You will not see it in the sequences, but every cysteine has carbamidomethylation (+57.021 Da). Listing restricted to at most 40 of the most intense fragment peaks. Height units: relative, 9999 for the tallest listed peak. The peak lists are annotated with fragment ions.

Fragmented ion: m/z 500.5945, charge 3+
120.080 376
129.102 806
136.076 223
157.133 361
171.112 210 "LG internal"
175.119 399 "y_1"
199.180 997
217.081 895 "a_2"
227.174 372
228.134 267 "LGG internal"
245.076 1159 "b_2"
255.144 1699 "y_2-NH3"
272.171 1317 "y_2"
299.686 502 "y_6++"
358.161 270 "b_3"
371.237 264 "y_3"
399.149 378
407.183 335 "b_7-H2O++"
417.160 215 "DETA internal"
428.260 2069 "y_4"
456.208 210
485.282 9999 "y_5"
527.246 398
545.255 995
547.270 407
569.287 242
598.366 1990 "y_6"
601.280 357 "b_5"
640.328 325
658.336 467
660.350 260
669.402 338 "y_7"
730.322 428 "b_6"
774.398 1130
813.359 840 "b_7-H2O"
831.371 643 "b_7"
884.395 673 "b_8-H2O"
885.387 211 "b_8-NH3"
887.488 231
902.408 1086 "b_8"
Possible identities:
1. DELKDETALGGVPR	near certain, 99%
Modified residues: none | Calculated mass: 1498.7627 Da | Error: -0.7 ppm | Explained intensity: 76% | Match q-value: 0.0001 | Observed mass: 1498.762 Da | Residues the ladder does not order: D1-E2, K4-D5

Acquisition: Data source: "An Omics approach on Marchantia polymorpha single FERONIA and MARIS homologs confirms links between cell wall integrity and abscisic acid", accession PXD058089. The material is from Marchantia polymorpha. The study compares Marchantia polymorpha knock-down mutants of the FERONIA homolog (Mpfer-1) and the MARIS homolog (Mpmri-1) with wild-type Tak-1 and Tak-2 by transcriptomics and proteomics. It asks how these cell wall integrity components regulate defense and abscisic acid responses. Sample conditions: run type: fraction series; material: thallus with rhizoids; pooled conditions: Tak-1, Tak-2, Mpfer-1, Mpmri-1; extract: strong cation exchange fractionation; fraction: SCX fraction 5. The proteins had been digested by trypsin. Acquired on Q Exactive Plus with HCD.